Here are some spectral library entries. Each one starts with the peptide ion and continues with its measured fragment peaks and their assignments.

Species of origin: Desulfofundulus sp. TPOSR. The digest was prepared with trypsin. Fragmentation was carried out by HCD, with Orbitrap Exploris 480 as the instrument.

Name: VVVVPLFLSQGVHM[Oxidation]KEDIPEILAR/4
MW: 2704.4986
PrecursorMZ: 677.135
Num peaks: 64
102.056 6 imm(E)
110.072 6 imm(H)
120.081 13 imm(F)
129.103 14
136.077 6
171.150 100 a2
175.120 6 y1
183.150 34 int. PL-CO
199.145 90 b2
211.145 32 int. PL
253.192 8
284.678 8
298.214 52 b3
349.714 16 y6²⁺
354.726 6
358.214 20 int. PLF
368.724 7
417.249 12
471.296 8 int. PLFL
472.326 7 y4
568.346 6
632.351 6 b17³⁺
663.109 35
663.356 28
698.423 46 y6
700.399 6
700.708 8
734.389 9 y12²⁺
736.439 30
749.087 16
749.734 10
750.376 9
764.757 7
767.075 11
770.419 85 y20³⁺
786.082 21
802.448 16
803.454 21
803.775 11
806.415 13
811.509 10 y7
812.433 10 y14²⁺
819.113 6
848.452 12
851.459 28
883.811 17
885.475 7
887.979 11 y16-CH4SO²⁺
901.528 11
919.979 33 y16²⁺
926.535 7 y8
944.523 10 y17-CH4SO²⁺
976.517 28 y17²⁺
1009.528 11
1014.505 13
1018.060 17 y18-CH4SO²⁺
1050.062 49 y18²⁺
1051.531 10
1055.586 6 y9
1074.606 6 y19-CH4SO²⁺
1106.601 17 y19²⁺
1123.130 8 y20-CH4SO²⁺
1128.612 6
1155.130 25 y20²⁺
Certainty: confident, 99%

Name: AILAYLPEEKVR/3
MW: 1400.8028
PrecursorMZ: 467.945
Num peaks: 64
102.056 5 imm(E)
110.072 24
120.082 11
129.103 19
136.076 40 imm(Y)
143.119 12
155.082 5
157.134 61 a2
171.114 14
175.120 17 y1
185.129 33 b2
199.183 8
207.114 8
235.109 14
239.176 8
246.159 4
249.162 10
277.157 4
284.197 27
298.215 7 b3
303.172 6
327.239 5
345.226 9
347.205 7
348.191 18 int. LAY
352.200 9
355.236 17
369.228 49
369.284 6
379.215 50 y6²⁺
381.689 4
418.223 5
435.755 13 y7²⁺
439.325 10
458.239 5
461.281 4 int. ILAY
476.245 4
477.268 5
486.347 6
517.302 6
517.785 5
531.286 20
539.333 100
552.809 12 y9²⁺
559.351 4
573.780 4
585.664 6
586.000 11
609.358 7 y10²⁺
636.338 6
647.373 6
652.417 69
660.374 7 y5
672.443 11
674.448 4
701.395 5
716.406 6
744.413 5
757.424 93 y6
765.505 6
822.530 28
870.517 14 y7
939.558 5
1033.580 9 y8
Certainty: confident, 99%

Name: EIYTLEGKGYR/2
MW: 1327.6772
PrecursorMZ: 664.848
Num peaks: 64
102.055 3 a1
102.614 3
120.081 2
120.734 4
129.066 2
129.102 10
136.076 50 imm(Y)
175.120 8 y1
187.145 4
192.102 2
197.130 13
215.140 98 a2
225.124 9 b2-H2O
237.124 9 int. YT-CO
243.104 2
243.135 42 b2
247.108 6 int. YT-H2O
265.119 10 int. YT
338.183 2 y2
344.182 3 int. TLE
355.187 3 y6²⁺
360.193 8
388.188 8 b3-H2O
395.206 16 y3
401.210 2
406.198 10 b3
411.729 13 y7²⁺
453.246 4 y8-H2O²⁺
461.239 3
462.252 24 y8²⁺
471.228 17
472.225 3
479.251 3 a4
489.236 23 b4-H2O
507.247 10 b4
519.305 2
523.302 6 y4
534.778 10 y9-H2O²⁺
543.784 73 y9²⁺
556.317 3
563.293 2 y5-NH3
580.322 66 y5
584.314 5
591.311 3
600.324 11 y10²⁺
602.320 6 b5-H2O
605.321 2
636.456 3
646.836 10
655.843 46 precursor-H2O²⁺
691.353 4 y6-H2O
692.346 4 y6-NH3
709.366 81 y6
749.376 2 b6
805.416 3 y7-NH3
822.450 66 y7
905.494 5 y8-H2O
906.480 4 y8-NH3
912.445 3
923.261 3
923.498 89 y8
923.739 2
1068.551 7 y9-H2O
1086.562 100 y9
Certainty: confident, 99%

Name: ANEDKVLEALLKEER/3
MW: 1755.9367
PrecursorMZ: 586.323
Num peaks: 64
102.055 13 imm(E)
129.103 54
141.066 20
158.093 9 a2
169.062 19 b2-NH3
175.120 20 y1
185.166 6
186.088 46 b2
226.120 5
244.097 7
244.128 8
272.642 5 y4-NH3²⁺
281.155 13 y4²⁺
298.104 9 b3-NH3
304.163 36 y2
315.129 10 b3
337.696 22 y5²⁺
394.240 16 y6²⁺
429.758 39 y7²⁺
430.161 8 b4
433.206 43 y3
450.230 8 b8²⁺
454.233 7
472.245 8 int. EDKV
485.748 8 b9²⁺
494.279 14 y8²⁺
518.625 21
524.631 6 y13³⁺
524.964 6 y13³⁺ 13C
544.279 5 y4-NH3
550.821 33 y9²⁺
550.964 8
556.969 15
558.257 7 b5
561.302 100 y4
562.644 39 y14³⁺
566.307 8
574.642 5
574.977 6
580.319 9 precursor-H2O³⁺
580.648 32 precursor-NH3³⁺
600.357 44 y10²⁺
640.304 6
656.367 5
657.325 20 b6
664.404 27 y11²⁺
674.386 95 y5
721.917 35 y12²⁺
770.410 10 b7
777.438 18 y13-H2O²⁺
786.441 37 y13²⁺
787.463 41
788.476 14
834.953 5 y14-NH3²⁺
835.452 6 y14-NH3²⁺ 13C
843.460 11 y14²⁺
848.946 8
858.511 35 y7
899.452 19 b8
970.489 36 b9
987.551 30 y8
1083.572 15 b10
1100.636 32 y9
1199.705 11 y10
Certainty: confident, 99%

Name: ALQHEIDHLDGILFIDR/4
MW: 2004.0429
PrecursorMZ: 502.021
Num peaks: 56
101.072 8 imm(Q)
110.072 18 imm(H)
111.809 4
120.081 41 imm(F)
129.103 10
130.898 4
143.118 5
156.077 34
157.134 10 a2
175.120 14 y1
185.166 32
187.192 4
213.162 9
223.109 4
233.165 7
272.127 6
272.167 5
290.148 10 y2
403.229 33 y3
417.262 13
458.740 9
462.274 5
472.735 17 b8²⁺
516.298 7
521.974 9
529.279 6 b9²⁺
545.312 5
549.308 4
550.300 38 y4
554.638 12
560.314 46
583.654 8
586.794 11 b10²⁺
587.293 13 b10²⁺ 13C
591.346 5
592.655 9
592.982 27
598.656 100
615.303 53 b11²⁺
621.673 5
630.680 15
630.805 5
636.352 59
648.840 7 y11-NH3²⁺
657.845 15
663.383 5 y5
671.847 8 b12²⁺
692.377 5 b6
747.919 8
755.921 6
812.459 7
819.949 16
828.960 6
876.491 8
885.501 9
1510.267 5
Certainty: confident, 99%